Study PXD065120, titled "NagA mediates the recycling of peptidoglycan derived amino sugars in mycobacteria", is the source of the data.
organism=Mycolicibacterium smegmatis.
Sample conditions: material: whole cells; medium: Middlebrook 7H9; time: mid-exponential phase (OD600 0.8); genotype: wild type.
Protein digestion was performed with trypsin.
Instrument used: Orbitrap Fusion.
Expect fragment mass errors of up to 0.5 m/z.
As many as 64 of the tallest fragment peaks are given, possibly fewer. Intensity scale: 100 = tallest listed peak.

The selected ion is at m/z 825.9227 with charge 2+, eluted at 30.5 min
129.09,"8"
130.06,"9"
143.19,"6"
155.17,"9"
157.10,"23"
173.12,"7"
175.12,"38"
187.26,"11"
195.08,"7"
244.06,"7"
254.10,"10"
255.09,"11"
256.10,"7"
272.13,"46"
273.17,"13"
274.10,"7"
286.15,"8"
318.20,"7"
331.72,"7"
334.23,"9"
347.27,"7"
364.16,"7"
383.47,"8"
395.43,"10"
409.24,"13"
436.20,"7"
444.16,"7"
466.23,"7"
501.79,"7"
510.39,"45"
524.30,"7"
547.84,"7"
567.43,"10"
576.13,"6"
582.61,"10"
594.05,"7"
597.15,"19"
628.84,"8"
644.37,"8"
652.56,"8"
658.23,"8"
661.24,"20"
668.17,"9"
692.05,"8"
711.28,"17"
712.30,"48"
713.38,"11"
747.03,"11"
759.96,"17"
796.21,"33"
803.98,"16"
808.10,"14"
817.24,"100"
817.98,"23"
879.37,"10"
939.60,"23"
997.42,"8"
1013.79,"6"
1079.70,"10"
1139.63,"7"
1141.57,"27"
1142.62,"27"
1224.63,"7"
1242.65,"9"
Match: RPVAVMGLDSDTHPR
Certainty: 0.99
Precursor mass error: +0.0 ppm; Matched intensity: 48%; Cleavages seen: 8 of 14; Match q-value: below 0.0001; Order not shown by the fragments: R1-P2, V3-M6, L8-D9, S10-D11
Interpreted peaks:
129.09	a1
157.10	y1-H2O
175.12	y1
254.10	b2
255.09	y2-NH3
272.13	y2
409.24	y3
510.39	y4
711.28	b7
712.30	y6
713.38	y6 13C
817.24	parent-H2O²⁺
939.60	b9
997.42	y9
1141.57	b11
1224.63	b12-H2O
1242.65	b12